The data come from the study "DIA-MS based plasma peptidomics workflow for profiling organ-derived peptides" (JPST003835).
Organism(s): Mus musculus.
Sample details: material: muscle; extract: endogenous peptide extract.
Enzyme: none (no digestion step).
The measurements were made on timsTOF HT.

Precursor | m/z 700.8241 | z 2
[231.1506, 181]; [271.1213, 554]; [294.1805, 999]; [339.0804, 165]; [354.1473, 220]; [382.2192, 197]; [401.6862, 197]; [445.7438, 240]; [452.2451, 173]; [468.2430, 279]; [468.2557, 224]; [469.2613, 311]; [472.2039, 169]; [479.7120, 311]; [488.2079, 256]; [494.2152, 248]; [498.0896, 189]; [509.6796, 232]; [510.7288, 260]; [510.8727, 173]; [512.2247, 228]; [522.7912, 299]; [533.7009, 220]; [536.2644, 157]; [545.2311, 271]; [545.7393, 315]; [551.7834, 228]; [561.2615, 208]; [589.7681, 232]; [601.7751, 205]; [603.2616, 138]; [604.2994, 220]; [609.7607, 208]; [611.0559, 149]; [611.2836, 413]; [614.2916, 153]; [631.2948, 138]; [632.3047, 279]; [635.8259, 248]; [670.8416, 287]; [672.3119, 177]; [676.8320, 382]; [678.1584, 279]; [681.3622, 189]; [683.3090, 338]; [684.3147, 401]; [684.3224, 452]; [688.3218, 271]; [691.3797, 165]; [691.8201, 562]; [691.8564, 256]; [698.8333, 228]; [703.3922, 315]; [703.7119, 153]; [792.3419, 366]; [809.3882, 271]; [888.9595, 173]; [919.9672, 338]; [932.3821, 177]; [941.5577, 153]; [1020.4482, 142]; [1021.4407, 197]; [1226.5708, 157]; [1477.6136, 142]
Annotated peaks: 294.1805 -> y2, 468.2430 -> y4, 631.2948 -> b6, 688.3218 -> b7, 401.6862 -> b9++, 1020.4482 -> b11, 510.7288 -> b11++, 271.1213 -> b2-NH3, 545.2311 -> b12-H2O++, 691.8201 -> parent-H2O++
Match: MRGSQAGGGMSSFK, good, 90%
Error: -0.0 ppm
Source protein: Seminal vesicle secretory protein 5 (Svs5, P30933)
Position in protein: 100-113
Species: Mus musculus
Precursor neutral mass: 1399.634 Da